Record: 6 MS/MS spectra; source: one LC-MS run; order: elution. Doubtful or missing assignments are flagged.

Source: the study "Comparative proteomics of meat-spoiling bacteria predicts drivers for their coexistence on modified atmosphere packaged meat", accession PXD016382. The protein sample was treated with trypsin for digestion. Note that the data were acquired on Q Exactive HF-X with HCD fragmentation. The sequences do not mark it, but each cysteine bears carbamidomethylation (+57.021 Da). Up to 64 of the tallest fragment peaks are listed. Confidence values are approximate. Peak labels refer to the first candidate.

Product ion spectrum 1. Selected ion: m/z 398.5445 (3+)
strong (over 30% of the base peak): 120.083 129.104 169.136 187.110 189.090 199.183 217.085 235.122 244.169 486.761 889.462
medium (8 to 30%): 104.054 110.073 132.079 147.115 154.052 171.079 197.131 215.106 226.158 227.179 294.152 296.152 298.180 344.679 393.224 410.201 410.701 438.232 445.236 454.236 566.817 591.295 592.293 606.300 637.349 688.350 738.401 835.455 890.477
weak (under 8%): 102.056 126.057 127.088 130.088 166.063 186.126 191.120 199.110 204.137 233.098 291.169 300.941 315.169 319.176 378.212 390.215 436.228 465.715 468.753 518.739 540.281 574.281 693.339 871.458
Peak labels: y1 +K (147.115); y2 +M[Oxidation] (294.152); y3 +V (393.224); y4 +F (540.281); y5 +P (637.349); y5 2+ (319.176); y1-H2O (129.104); y1-NH3 (130.088); immonium E (102.056); immonium M (104.054); immonium F (120.083)
Proposed peptides: {"NQGKEPFVM[Oxidation]K": "90%"}
Molecular formula: C52H84N14O16S
Calculated mass: 1192.5910 Da
Backbone bonds with an ion: 5 of 9

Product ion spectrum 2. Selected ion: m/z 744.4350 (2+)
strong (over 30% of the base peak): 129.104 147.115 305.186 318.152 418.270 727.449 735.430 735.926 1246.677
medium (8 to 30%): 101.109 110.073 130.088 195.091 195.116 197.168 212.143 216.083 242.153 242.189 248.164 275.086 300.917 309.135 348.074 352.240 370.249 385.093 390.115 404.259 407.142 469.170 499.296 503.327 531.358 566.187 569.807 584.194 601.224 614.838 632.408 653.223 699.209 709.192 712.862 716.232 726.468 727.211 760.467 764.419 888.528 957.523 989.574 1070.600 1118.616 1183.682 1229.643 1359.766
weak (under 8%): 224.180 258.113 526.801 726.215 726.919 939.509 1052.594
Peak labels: y1 +K (147.115); y3 +AS (305.186); y8 (760.467); y13 (1246.677); y14 +I (1359.766); b2 +KI (242.189); b12 (1183.682); y1-H2O (129.104); y1-NH3 (130.088); y13-NH3 (1229.643); y13-H2O 2+ (614.838); b2-H2O (224.180); a1 (101.109); precursor-H2O 2+ (735.430); precursor-NH3 2+ (735.926); int(AVA) (242.153)
Proposed peptides: {"KIAQESAVATLAASK": "35%", "KIQAESAVATLAASK": "20%", "KIAQESAVATALASK": "10%"}
The order of two neighbouring residues is in doubt.

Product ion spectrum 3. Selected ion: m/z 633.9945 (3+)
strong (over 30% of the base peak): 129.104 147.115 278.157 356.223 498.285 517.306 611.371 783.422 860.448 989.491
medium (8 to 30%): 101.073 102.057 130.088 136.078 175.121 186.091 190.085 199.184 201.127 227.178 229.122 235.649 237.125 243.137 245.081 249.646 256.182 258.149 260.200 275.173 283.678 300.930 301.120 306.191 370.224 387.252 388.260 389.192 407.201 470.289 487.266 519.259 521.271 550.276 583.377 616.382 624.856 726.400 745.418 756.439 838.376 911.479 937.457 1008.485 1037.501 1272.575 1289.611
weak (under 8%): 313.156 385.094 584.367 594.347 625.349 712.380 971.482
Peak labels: -
Proposed peptides: no peptide assigned

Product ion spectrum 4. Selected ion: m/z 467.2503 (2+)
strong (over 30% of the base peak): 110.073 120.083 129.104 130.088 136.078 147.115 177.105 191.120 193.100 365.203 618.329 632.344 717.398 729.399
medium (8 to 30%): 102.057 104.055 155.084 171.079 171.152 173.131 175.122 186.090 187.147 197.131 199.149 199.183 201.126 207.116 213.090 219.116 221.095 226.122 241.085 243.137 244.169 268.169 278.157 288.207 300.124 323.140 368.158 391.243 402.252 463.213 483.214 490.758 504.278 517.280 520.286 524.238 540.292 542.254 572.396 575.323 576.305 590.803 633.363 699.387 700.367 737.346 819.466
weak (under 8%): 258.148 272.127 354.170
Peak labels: y1 +R (175.122); y2 +L (288.207); y5 +ASE (575.323); y6 +G (632.344); y7 +P (729.399); y7 2+ (365.203); a2 (177.105); int(PGA) (226.122); immonium E (102.057); immonium F (120.083)
Proposed peptides: {"GFPGASELR": "95%"}
Molecular formula: C41H64N12O13
Calculated mass: 932.4716 Da
Backbone bonds with an ion: 5 of 8

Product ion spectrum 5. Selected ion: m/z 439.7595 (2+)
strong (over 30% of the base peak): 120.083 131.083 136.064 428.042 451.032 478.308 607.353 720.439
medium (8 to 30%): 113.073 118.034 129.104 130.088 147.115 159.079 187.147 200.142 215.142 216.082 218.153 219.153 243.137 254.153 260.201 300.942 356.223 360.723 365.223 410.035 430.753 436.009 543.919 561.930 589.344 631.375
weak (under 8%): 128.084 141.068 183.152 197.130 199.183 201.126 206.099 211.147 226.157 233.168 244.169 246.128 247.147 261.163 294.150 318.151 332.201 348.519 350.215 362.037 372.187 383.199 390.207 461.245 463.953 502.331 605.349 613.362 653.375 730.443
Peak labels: y1 +K (147.115); y2 +A (218.153); y3 +F (365.223); y4 +L (478.308); y5 +E (607.353); y6 +L (720.439); y6 2+ (360.723); b2 +GT (159.079); y1-H2O (129.104); y1-NH3 (130.088); y2-H2O (200.142); y2-NH3 (201.126); y5-H2O (589.344); b2-H2O (141.068); b3-H2O (254.153); b4-H2O (383.199); a2 (131.083); a3 (244.169); precursor-H2O 2+ (430.753); int(TL-CO) (187.147); int(TL-H2O) (197.130); int(TL) (215.142); int(LF-CO) (233.168); int(LE) (243.137); int(LF) (261.163); int(LFA) (332.201); int(LEL) (356.223); int(ELF) (390.207); int(ELFA) (461.245); immonium F (120.083)
Proposed peptides: {"GTLELFAK": "99%"}
Molecular formula: C41H67N9O12
Calculated mass: 877.4909 Da
Backbone bonds with an ion: 6 of 7

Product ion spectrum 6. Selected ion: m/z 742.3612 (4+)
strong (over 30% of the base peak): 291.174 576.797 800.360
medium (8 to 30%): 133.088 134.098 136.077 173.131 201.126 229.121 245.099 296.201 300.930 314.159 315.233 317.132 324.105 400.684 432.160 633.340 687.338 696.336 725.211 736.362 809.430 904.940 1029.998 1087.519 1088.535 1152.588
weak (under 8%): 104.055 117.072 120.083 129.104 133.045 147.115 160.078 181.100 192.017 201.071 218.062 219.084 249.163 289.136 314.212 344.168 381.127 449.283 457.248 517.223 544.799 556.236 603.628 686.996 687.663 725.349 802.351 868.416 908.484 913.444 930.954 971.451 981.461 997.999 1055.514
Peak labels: y1 +K (147.115); y4 +MMM[Oxidation] (556.236); y6 +PF (800.360); y6 2+ (400.684); y7 +I (913.444); y16 2+ (930.954); y18 2+ +PT (1029.998); y18 3+ (686.996); y19 2+ +D (1087.519); y19 3+ (725.349); b2 +IS (201.126); b3 +L (314.212); y1-H2O (129.104); y6-CH4SO (736.362); y18-CH4SO 2+ (997.999); y19-CH4SO 2+ (1055.514); b3-H2O (296.201); a2 (173.131); int(CGV) (317.132); int(YCG) (381.127); int(CGVD) (432.160); immonium M (104.055); immonium F (120.083); immonium C(cam) (133.045); immonium Y (136.077)
Proposed peptides: {"ISLYCGVDPTGDSMHIGHLIPFMMM[Oxidation]K": "35%", "ISLYCGVDPTGDSMHIGHLIPFMM[Oxidation]MK": "30%", "ISLYCGVDPTGDSMHIGHLIPFM[Oxidation]MMK": "25%"}
Localization is not certain.